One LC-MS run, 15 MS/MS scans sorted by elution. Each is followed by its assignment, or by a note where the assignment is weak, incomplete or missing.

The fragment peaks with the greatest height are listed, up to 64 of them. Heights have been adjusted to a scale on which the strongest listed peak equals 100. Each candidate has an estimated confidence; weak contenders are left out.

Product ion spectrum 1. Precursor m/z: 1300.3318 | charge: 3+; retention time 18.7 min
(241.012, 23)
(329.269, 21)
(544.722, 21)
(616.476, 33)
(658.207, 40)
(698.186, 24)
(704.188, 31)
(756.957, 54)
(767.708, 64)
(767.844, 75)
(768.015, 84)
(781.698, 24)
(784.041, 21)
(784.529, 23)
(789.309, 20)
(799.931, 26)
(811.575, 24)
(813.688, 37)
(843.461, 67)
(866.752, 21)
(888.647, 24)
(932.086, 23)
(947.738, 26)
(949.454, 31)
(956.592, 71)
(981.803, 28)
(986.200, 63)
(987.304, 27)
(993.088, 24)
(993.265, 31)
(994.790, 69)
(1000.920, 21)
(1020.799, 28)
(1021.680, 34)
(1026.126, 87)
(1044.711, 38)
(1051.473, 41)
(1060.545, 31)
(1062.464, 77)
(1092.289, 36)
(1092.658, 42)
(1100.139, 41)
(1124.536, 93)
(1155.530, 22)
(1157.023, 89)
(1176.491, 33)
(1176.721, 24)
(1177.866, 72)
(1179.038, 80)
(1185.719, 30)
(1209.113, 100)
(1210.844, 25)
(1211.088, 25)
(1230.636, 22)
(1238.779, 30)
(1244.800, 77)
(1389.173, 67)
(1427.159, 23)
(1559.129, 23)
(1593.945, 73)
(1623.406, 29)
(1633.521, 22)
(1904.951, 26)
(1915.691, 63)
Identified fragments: nothing assigned
Call: no confident match

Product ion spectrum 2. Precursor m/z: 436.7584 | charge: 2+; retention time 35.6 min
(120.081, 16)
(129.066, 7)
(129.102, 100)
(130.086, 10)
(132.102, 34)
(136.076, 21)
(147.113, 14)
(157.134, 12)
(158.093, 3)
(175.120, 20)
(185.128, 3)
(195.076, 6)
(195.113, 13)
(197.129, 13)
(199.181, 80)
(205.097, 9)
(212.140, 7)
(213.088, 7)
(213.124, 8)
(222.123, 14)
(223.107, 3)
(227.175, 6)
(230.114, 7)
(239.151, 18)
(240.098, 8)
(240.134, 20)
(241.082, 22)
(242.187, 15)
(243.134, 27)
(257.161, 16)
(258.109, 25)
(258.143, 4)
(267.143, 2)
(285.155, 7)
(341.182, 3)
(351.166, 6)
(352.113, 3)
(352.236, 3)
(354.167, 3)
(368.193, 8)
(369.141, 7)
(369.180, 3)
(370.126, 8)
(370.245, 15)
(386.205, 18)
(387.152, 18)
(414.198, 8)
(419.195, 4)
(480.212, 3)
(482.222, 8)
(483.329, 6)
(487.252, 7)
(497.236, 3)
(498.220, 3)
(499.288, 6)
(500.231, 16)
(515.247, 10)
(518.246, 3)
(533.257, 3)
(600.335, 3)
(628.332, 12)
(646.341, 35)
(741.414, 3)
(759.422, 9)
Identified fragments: y1 132.102; a2 199.181; b2 227.175; y2-H2O 243.134; internal KQE-H2O 368.193; internal QEE-H2O 369.141; internal IKQ 370.245; internal KQE 386.205; internal QEE 387.152; b4 483.329; internal IKQE 499.288; y4-H2O 500.231; internal KQEE 515.247; y4 518.246; y5-H2O 628.332; y5 646.341; b6 741.414; y6 759.422
Call: IIKQEEL, highly likely

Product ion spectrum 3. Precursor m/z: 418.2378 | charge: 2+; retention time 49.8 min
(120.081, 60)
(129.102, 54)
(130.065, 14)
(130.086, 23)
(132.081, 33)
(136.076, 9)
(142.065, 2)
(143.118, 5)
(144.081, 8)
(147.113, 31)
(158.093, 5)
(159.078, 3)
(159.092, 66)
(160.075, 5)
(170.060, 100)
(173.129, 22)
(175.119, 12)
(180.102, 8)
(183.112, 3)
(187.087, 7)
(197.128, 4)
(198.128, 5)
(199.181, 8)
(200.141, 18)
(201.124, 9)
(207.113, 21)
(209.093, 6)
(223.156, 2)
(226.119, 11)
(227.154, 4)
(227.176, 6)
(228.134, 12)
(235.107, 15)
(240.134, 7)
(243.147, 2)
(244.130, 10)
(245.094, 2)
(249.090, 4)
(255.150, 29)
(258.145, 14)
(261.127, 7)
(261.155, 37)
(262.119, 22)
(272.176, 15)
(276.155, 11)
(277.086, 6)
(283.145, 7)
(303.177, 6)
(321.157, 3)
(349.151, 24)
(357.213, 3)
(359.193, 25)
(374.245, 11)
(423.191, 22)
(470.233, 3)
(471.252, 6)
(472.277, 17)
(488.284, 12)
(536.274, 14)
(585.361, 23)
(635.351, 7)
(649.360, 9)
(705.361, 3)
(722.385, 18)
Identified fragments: imm(F) 120.081; y1-H2O 129.102; y1-NH3 130.086; y1 147.113; a2 173.129; b2-H2O 183.112; b2 201.124; y2-H2O 243.147; y2-NH3 244.130; y2 261.155; internal SFN 349.151; y3-NH3 357.213; y4-NH3 471.252; y4 488.284; y5 635.351; y6-NH3 705.361; y6 722.385
Call: ISFNLNK, highly likely

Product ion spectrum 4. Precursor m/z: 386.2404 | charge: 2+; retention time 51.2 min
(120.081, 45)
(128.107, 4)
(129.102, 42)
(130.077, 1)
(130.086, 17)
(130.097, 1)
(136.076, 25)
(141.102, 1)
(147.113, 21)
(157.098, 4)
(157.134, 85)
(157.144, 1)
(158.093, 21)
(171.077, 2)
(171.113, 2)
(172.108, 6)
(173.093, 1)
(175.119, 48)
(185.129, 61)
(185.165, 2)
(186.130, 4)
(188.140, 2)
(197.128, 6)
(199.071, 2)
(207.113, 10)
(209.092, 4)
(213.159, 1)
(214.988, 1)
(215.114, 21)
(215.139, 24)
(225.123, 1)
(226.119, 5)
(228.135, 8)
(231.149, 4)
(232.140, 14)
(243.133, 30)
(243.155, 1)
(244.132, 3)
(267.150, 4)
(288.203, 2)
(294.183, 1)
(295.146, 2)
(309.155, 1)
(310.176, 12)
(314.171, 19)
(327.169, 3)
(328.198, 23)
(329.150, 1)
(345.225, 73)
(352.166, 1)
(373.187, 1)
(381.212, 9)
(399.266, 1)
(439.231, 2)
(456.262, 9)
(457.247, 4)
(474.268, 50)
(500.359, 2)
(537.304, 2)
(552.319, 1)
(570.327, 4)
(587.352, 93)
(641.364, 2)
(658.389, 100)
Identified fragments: a2 157.134; y1-NH3 158.093; internal IG 171.113; y1 175.119; b2 185.129; b2+i 186.130; y2-NH3 215.114; internal LE-CO 215.139; internal LE-H2O 225.123; y2 232.140; internal LE 243.133; y5^2 294.183; internal ALE 314.171; y3-NH3 328.198; y3 345.225; y4 474.268; y5-NH3 570.327; y5 587.352; y6-NH3 641.364; y6 658.389
Call: IALEIGR, highly likely

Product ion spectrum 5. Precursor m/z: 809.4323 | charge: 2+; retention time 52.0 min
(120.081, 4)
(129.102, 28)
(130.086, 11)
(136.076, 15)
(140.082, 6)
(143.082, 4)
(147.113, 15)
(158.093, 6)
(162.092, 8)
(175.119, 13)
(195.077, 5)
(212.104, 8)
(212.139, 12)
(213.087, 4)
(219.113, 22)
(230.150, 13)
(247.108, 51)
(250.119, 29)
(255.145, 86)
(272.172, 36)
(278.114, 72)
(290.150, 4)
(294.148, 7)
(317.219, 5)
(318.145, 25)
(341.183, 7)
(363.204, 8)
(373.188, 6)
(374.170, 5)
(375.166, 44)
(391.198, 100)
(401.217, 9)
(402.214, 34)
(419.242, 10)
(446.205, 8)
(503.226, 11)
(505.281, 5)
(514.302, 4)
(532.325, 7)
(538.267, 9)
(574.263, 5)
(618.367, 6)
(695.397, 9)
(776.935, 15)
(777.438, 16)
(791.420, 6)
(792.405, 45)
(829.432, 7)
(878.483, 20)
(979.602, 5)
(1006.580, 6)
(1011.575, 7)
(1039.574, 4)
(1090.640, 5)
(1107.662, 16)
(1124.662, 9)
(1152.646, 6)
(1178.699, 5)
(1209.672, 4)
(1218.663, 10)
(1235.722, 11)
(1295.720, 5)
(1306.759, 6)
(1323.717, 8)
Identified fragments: nothing assigned
Call: no confident match

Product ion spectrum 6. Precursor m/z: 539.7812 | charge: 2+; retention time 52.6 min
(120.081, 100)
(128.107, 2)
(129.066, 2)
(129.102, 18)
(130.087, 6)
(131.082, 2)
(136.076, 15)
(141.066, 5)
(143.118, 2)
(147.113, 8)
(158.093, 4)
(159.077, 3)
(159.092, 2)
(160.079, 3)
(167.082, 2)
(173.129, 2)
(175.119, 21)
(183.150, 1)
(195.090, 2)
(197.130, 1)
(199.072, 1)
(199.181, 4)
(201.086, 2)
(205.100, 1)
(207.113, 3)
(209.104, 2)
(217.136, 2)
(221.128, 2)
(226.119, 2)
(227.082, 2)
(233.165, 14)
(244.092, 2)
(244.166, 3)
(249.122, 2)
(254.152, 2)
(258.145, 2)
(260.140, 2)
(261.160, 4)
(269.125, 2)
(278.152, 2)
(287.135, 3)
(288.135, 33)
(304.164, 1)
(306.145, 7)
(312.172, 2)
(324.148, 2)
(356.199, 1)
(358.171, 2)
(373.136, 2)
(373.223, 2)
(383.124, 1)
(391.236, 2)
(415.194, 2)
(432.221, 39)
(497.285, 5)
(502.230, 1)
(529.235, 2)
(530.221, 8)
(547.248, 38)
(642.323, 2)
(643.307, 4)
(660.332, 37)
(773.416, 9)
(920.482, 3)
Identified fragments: nothing assigned
Call: none found

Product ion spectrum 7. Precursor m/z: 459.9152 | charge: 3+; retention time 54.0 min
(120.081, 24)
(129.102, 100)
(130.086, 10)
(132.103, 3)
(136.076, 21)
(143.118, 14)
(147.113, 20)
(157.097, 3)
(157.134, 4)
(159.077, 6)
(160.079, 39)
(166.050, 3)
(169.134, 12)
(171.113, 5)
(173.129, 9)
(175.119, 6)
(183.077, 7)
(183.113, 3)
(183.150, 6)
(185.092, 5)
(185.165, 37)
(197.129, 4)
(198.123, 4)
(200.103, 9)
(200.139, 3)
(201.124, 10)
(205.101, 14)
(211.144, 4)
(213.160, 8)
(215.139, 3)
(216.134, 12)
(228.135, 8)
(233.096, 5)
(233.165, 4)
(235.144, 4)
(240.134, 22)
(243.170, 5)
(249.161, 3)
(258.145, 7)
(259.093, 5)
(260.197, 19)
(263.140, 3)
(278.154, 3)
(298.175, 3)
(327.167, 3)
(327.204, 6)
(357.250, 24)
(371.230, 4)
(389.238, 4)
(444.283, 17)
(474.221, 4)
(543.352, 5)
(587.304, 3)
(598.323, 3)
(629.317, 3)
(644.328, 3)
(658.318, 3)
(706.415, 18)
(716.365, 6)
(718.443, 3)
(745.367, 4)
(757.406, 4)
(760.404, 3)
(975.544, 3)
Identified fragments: y1 132.103; a2 205.101; b2 233.096; y2-NH3 243.170; y2 260.197; y3-H2O 371.230; y3 389.238; y6 760.404; y8 975.544
Call: MTGLSKEEIEKL, highly likely

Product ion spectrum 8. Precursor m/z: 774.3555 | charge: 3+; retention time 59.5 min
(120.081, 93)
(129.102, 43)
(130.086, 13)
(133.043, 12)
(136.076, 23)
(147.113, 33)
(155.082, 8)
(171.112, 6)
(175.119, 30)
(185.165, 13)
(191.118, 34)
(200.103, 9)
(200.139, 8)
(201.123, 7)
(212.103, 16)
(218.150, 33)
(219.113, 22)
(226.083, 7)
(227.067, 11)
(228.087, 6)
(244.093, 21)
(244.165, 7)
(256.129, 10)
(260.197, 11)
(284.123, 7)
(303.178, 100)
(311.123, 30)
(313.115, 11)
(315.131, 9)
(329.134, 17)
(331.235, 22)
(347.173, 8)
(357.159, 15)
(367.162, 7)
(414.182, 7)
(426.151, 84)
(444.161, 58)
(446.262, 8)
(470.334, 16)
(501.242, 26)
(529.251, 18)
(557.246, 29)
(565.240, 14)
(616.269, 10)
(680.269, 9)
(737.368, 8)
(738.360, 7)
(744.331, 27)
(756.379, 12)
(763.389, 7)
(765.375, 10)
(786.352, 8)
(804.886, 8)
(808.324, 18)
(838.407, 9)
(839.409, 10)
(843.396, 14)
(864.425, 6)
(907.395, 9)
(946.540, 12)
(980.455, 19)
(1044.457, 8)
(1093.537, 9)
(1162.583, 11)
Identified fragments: nothing assigned
Call: no reliable match

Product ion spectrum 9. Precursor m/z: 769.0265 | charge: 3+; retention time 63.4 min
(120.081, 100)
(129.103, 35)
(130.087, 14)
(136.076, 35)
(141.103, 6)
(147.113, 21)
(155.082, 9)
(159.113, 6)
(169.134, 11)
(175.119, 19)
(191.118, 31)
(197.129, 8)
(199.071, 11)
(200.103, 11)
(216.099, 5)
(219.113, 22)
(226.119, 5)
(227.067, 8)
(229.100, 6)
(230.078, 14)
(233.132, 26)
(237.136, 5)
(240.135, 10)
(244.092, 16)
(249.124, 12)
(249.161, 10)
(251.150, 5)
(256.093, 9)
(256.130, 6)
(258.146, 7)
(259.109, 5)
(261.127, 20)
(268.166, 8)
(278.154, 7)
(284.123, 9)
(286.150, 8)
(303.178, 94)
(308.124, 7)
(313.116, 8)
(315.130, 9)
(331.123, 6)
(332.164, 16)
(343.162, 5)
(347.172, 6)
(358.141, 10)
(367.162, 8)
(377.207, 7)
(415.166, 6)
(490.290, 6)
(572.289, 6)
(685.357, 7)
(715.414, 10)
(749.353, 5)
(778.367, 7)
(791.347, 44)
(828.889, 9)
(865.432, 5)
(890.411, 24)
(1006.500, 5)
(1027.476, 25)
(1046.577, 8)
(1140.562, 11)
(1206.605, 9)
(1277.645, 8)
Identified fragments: nothing assigned
Call: no reliable match
A peptide near this m/z would explain some peaks: M(ox)LAC(cam)GVSEALLTEK/2 at m/z 769.38, with y1 147.113; b2 261.127; b3 332.164; y4 490.290; y10 1046.577; y11 1206.605; y12 1277.645

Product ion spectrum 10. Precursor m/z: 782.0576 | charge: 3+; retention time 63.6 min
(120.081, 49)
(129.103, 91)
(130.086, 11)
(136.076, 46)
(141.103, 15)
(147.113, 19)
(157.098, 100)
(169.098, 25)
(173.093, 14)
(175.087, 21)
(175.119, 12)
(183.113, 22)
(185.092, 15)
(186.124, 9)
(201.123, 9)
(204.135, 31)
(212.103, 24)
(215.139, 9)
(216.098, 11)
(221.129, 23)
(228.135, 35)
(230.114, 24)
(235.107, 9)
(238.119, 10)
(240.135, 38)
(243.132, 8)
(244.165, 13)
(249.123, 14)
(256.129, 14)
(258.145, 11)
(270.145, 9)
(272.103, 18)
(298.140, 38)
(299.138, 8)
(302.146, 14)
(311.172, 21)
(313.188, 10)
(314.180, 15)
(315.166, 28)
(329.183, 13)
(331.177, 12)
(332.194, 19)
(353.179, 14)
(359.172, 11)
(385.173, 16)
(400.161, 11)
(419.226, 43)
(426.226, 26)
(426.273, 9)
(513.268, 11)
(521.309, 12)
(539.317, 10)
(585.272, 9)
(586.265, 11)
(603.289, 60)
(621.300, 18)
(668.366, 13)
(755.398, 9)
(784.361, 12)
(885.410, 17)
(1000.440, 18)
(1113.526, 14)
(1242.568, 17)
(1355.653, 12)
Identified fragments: nothing assigned
Call: unidentified

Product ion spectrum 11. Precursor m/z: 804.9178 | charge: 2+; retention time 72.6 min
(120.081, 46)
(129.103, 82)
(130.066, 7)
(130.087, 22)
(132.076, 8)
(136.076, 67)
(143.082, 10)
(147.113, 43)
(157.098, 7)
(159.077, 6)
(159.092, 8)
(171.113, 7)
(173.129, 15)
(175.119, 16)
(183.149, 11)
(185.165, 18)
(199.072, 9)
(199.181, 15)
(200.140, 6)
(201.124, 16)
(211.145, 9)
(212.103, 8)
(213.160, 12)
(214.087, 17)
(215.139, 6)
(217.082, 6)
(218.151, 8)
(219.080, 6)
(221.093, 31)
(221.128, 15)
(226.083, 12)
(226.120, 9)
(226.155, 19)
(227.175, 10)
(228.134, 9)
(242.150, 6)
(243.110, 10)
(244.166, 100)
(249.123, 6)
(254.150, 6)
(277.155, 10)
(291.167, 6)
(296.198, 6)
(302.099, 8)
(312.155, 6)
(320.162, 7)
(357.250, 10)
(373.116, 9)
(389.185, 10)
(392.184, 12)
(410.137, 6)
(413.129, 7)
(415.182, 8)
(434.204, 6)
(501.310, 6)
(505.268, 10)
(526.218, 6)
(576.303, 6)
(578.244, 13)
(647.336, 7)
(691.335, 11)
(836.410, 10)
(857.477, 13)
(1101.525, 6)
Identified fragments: y1-H2O 129.103; y1-NH3 130.087; imm(Y) 136.076; y1 147.113; b2 221.093; y2-H2O 226.155; y2 244.166; internal DAD 302.099; b3 320.162; y3 357.250; internal DIY 392.184; internal DADI 415.182; b4 434.204; internal DIYL 505.268
Call: YGVNQDADIYLIPK, more likely than not

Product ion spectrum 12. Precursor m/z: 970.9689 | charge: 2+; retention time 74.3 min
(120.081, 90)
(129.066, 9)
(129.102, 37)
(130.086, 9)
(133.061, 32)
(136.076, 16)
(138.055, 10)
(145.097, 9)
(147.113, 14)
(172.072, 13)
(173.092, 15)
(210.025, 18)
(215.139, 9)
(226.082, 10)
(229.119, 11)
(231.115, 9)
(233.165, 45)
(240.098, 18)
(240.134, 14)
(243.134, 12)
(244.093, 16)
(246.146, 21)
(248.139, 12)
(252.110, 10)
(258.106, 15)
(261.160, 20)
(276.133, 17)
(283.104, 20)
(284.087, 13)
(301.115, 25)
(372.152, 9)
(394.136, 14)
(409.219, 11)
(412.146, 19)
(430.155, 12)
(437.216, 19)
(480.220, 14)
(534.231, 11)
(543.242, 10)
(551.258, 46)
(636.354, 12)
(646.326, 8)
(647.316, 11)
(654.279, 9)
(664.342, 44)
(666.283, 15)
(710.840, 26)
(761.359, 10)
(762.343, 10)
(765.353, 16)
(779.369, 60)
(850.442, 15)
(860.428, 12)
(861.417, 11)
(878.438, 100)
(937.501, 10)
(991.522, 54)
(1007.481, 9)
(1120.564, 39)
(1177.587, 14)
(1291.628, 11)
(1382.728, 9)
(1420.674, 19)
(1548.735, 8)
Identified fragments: nothing assigned
Call: unknown

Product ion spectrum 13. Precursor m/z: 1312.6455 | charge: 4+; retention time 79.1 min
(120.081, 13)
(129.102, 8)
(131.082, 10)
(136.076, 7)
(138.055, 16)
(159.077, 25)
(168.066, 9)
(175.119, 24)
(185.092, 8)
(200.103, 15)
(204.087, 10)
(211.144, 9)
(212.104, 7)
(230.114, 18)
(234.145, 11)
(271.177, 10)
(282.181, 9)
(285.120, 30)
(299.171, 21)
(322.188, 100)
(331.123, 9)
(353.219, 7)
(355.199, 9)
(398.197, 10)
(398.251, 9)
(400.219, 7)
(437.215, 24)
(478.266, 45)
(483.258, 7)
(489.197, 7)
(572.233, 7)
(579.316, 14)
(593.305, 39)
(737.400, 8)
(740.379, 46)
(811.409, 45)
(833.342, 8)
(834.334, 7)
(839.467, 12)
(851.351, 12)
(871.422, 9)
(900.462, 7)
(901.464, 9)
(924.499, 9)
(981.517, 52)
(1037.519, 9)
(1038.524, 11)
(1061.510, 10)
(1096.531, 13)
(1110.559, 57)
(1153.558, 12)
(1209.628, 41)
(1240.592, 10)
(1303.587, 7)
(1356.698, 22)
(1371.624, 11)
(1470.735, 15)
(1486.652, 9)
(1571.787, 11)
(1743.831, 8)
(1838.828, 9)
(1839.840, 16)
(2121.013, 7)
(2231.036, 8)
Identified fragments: nothing assigned
Call: no reliable match

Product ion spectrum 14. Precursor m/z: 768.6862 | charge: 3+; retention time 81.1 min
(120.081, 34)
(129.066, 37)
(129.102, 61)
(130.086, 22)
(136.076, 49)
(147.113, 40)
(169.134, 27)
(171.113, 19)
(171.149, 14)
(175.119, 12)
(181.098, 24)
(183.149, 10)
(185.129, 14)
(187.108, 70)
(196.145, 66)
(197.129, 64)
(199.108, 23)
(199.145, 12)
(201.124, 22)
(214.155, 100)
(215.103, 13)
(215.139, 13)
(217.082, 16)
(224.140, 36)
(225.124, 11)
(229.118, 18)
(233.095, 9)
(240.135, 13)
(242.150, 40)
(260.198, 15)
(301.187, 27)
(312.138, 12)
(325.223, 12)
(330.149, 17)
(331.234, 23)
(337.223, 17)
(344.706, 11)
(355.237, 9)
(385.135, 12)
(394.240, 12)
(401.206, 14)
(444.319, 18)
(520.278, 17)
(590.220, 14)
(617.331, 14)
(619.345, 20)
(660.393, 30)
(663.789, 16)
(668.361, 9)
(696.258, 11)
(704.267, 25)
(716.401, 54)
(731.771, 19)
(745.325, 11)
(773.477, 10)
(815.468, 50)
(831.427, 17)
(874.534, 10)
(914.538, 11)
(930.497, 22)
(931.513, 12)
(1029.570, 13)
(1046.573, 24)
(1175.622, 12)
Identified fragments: nothing assigned
Call: no peptide assigned

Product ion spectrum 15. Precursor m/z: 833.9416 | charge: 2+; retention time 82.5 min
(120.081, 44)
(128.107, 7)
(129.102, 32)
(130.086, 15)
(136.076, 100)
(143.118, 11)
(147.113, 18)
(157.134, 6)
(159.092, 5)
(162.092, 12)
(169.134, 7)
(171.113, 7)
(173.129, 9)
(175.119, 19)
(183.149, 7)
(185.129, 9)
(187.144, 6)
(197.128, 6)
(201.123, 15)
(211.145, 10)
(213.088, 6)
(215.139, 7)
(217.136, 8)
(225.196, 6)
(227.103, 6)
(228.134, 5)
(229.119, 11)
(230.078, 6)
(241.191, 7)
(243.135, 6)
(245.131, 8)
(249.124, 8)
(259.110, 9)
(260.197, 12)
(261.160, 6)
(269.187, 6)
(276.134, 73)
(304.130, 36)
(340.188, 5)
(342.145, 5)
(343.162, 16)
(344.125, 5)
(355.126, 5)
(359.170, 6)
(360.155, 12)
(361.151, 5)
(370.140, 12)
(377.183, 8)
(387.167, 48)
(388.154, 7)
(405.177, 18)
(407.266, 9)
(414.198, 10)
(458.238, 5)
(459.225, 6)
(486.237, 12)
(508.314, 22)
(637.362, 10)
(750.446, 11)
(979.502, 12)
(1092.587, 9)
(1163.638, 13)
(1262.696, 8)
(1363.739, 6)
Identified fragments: nothing assigned
Call: no confident match

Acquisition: Biological source: Treponema denticola ATCC 35405. SDS-PAGE for 6 min, in-gel trypsin digestion, Orbitrap (Q Exactive) LC-MS/MS, label-free quantification with MaxQuant. Experimental condition: strain: ATCC 35405. Proteins were cut into peptides with trypsin. MS2 spectra: HCD, acquired on Q Exactive.